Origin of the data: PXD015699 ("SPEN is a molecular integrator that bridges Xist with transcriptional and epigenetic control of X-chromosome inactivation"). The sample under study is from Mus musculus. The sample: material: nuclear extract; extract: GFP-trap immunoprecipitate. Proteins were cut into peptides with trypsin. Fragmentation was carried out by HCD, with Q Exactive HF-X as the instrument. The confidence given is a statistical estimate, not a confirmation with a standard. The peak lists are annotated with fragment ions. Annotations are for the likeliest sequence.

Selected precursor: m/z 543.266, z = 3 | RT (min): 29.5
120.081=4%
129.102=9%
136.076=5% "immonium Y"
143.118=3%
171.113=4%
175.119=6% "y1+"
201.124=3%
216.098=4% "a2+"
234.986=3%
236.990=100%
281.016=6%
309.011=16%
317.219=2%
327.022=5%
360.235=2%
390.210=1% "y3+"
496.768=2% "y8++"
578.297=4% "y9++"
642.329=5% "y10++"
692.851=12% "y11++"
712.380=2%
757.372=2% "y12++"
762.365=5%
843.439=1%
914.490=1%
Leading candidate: NETQYSRYPVTNR, almost certain, 99%
Share of listed intensity explained: 19%; Bonds covered: 7 of 12; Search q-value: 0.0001; Protein: Histone-lysine N-methyltransferase, H3 lysine-36 specific (Nsd1, O88491); Taxon: Mus musculus; Order not shown by the fragments: S6-V10, T11-N12